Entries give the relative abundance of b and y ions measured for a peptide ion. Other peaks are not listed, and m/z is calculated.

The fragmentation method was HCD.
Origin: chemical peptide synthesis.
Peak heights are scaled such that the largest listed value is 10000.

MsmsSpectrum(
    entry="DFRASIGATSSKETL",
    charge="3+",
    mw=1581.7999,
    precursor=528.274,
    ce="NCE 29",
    masses=[132.102,233.150,263.103,289.140,332.679,374.193,383.203,409.711,419.204,460.235,490.287,547.267,577.319,664.351,675.836,690.357,726.360,747.378,765.399,818.416,836.436,893.457,919.463],
    heights=[8843,1740,580,1014,724,2610,2898,3188,870,1305,4639,724,5942,9854,2029,6523,3914,10000,5942,10000,580,2029,1014],
    annotation=["y1","y2","b2","b5^2+","y6^2+","b7^2+","y7^2+","b8^2+","b3","b9^2+","y4","b11^2+","y5","y6","b13^2+","b6","b14^2+","b7","y7","b8","y8","y9","b9"]
)

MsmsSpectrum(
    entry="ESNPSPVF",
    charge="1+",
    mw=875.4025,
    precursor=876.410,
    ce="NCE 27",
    masses=[331.125,362.207,428.178,449.239,515.210,546.292,612.262,660.335,711.331],
    heights=[1700,10000,500,600,2700,7002,400,800,1500],
    annotation=["b3","y3","b4","y4","b5","y5","b6","y6","b7"]
)

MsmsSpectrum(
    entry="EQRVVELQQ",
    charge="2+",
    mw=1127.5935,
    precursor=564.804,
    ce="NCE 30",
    masses=[147.076,258.108,275.135,371.198,414.210,491.769,513.278,612.346,741.389,854.473,982.532],
    heights=[10000,3799,1100,1300,300,1600,500,2000,5000,3999,5298],
    annotation=["y1","b2","y2","b6^2+","b3","b8^2+","b4","b5","b6","b7","b8"]
)

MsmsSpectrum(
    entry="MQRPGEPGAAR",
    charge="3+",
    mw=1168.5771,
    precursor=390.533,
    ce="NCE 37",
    masses=[175.119,208.607,236.137,246.156,257.134,260.106,317.193,374.215,377.696,416.207,455.746,471.267,519.776,570.282,600.310,657.331,699.324,754.384],
    heights=[5098,100,2600,800,100,700,1600,10000,400,1801,1100,9702,2100,1400,200,800,1600,3101],
    annotation=["y1","b3^2+","y5^2+","y2","b4^2+","b2","y3","y4","y8^2+","b3","y9^2+","y5","y10^2+","b5","y6","y7","b6","y8"]
)

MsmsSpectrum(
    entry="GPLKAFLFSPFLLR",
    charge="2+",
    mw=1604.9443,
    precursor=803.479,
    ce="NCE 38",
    masses=[155.081,175.119,268.166,288.203,396.261,401.287,467.298,614.366,645.408,669.900,716.424,727.450,732.440,879.509,961.551,992.593,1139.661,1210.698,1338.793,1451.877],
    heights=[10000,3301,2400,500,1000,300,2400,600,1801,300,200,400,2700,5298,100,4800,7300,9199,1801,700],
    annotation=["b2","y1","b3","y2","b4","y3","b5","b6","y5","y11^2+","b13^2+","b7","y6","y7","b9","y8","y9","y10","y11","y12"]
)

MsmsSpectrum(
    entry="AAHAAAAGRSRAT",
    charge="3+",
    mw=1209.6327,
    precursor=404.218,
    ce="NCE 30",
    masses=[120.066,143.081,280.140,351.178,359.701,395.220,422.215,430.738,434.236,466.257,493.252,534.786,570.305],
    heights=[200,500,1600,600,100,500,200,3201,200,10000,100,2700,400],
    annotation=["y1","b2","b3","b4","y7^2+","y8^2+","b5","y9^2+","y4","y10^2+","b6","y11^2+","y12^2+"]
)

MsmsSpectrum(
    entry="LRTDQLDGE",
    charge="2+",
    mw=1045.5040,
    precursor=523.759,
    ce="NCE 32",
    masses=[148.060,205.082,270.192,307.666,320.109,486.267,614.326,727.410,842.437,899.458],
    heights=[4500,5400,500,700,900,4500,9302,4900,10000,2700],
    annotation=["y1","y2","b2","b5^2+","y3","b4","b5","b6","b7","b8"]
)

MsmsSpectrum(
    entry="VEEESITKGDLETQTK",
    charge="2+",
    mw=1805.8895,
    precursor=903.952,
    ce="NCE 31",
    masses=[147.113,229.118,248.160,358.161,477.267,574.235,660.854,719.393,725.375,789.896,854.418,891.442,1019.537,1120.584,1233.668,1320.701],
    heights=[1428,5713,5713,3572,5000,714,2856,3572,3572,5000,2856,10000,5713,9287,1428,2856],
    annotation=["y1","b2","y2","b3","y4","b5","y12^2+","y6","y13^2+","y14^2+","y15^2+","y8","y9","y10","y11","y12"]
)

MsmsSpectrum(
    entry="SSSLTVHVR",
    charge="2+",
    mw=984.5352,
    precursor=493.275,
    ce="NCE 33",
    masses=[175.071,175.119,255.661,262.103,274.187,306.185,362.727,375.187,406.243,411.246,449.759,476.235,510.315,611.362,712.362,724.446,811.478,898.510],
    heights=[1700,2900,200,600,1100,900,800,100,1000,3401,400,200,3701,10000,200,2900,4500,300],
    annotation=["b2","y1","y4^2+","b3","y2","y5^2+","y6^2+","b4","y7^2+","y3","y8^2+","b5","y4","y5","b7","y6","y7","y8"]
)

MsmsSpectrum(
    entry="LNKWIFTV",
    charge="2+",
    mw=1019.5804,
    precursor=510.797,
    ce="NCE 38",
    masses=[118.086,219.134,228.134,356.229,366.202,479.286,542.309,655.393,793.461,802.461],
    heights=[5498,10000,2200,2200,600,400,6401,2300,600,600],
    annotation=["y1","y2","b2","b3","y3","y4","b4","b5","y6","b6"]
)

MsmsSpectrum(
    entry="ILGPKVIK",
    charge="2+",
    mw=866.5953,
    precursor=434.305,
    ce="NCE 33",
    masses=[147.113,227.175,260.197,284.197,292.710,321.221,359.265,377.763,487.360,509.345,584.413,608.413,641.434,721.497,754.519],
    heights=[3301,2800,900,400,1100,3201,1500,5698,500,400,1600,2700,10000,400,4500],
    annotation=["y1","b2","y2","b3","y5^2+","y6^2+","y3","y7^2+","y4","b5","y5","b6","y6","b7","y7"]
)

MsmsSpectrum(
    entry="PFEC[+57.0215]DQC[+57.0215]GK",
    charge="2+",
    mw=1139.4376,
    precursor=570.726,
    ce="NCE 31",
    masses=[147.113,204.134,245.128,364.165,374.171,492.223,522.200,534.202,607.250,649.229,767.281,777.287,896.324,1043.392],
    heights=[900,1200,3799,1700,1600,1600,900,400,1600,1300,4700,200,10000,7700],
    annotation=["y1","y2","b2","y3","b3","y4","y8^2+","b4","y5","b5","y6","b6","y7","y8"]
)